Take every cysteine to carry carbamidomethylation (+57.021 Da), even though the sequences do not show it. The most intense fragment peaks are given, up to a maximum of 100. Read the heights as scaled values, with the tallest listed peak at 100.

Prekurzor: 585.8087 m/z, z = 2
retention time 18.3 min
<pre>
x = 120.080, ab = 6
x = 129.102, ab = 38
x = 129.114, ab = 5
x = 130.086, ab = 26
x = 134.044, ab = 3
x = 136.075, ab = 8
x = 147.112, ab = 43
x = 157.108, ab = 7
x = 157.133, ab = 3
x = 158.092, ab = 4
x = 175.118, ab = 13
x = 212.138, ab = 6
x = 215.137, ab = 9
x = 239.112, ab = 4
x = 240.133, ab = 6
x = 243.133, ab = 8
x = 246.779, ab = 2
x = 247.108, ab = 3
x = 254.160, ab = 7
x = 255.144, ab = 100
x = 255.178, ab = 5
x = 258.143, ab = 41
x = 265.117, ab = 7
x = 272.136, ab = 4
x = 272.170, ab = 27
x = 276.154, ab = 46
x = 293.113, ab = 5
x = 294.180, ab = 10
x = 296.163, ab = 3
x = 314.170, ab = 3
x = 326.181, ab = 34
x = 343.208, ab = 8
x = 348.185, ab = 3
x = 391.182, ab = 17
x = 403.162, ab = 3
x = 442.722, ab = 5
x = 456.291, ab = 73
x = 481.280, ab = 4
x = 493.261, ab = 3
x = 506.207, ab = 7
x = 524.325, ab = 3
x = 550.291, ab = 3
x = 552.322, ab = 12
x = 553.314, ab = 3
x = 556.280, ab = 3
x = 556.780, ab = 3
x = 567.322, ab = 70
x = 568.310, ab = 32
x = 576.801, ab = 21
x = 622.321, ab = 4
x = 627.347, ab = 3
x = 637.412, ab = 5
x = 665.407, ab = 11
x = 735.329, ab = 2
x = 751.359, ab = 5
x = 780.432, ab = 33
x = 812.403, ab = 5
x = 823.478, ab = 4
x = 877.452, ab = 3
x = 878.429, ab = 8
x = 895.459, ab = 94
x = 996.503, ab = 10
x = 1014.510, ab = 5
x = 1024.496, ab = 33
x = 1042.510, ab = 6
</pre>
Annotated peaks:
* 147.112 = y1 +K
* 276.154 = y2 +E
* 391.182 = y3 +D
* 506.207 = y4 +D
* 1014.510 = y9
* 254.160 = b2 +RP
* 552.322 = b5 +NLA
* 665.407 = b6 +I
* 780.432 = b7 +D
* 895.459 = b8 +D
* 1024.496 = b9 +E
* 129.102 = y1-H2O
* 130.086 = y1-NH3
* 258.143 = y2-H2O
* 996.503 = y9-H2O
* 877.452 = b8-H2O
* 878.429 = b8-NH3
* 129.114 = a1
* 524.325 = a5
* 637.412 = a6
* 576.801 = precursor-H2O 2+
Proposed peptide: RPNLAIDDEK
Estimated confidence: 0.99
Lower-ranked matches: nothing close
Mods: none; Bonds covered: 7 of 9; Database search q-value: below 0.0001; Organism: Caenorhabditis elegans; Precursor neutral mass: 1169.603 Da

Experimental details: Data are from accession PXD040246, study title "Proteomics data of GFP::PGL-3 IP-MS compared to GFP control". Sample: Caenorhabditis elegans. Digestion was done with trypsin. Fragmentation: HCD; instrument: Orbitrap Exploris 480.